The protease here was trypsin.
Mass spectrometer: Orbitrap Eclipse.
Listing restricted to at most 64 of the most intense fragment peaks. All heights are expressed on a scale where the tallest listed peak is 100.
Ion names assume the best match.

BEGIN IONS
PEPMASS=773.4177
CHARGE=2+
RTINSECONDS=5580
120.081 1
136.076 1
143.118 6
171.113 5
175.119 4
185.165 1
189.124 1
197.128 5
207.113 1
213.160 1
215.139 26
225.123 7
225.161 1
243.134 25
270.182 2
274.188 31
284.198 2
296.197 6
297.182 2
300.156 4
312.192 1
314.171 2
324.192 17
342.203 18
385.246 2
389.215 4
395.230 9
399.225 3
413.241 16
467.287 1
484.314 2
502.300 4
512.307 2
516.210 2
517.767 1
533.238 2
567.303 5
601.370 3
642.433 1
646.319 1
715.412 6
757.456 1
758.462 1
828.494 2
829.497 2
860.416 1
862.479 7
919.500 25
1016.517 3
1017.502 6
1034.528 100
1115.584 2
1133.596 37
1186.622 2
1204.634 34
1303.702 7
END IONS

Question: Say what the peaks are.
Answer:
- imm. F, 120.081
- internal-VA-28, 143.118
- internal-VA, 171.113
- y1, 175.119
- internal-LV-28, 185.165
- internal-LV, 213.160
- a2, 215.139
- b2-18, 225.123
- b2, 243.134
- internal-VAV, 270.182
- y2, 274.188
- internal-LVA, 284.198
- b3-18, 324.192
- b3, 342.203
- a4, 385.246
- y3, 389.215
- b4-18, 395.230
- b4, 413.241
- a5, 484.314
- y4, 502.300
- b5, 512.307
- y9^2+, 517.767
- y10^2+, 567.303
- y5, 601.370
- y6, 715.412
- y7, 862.479
- y8, 919.500
- y9-18, 1016.517
- y9-17, 1017.502
- y9, 1034.528
- y10-18, 1115.584
- y10, 1133.596
- y11-18, 1186.622
- y11, 1204.634
- y12, 1303.702

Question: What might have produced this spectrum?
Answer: ELVAVN(deam)GFNVLDVR (high)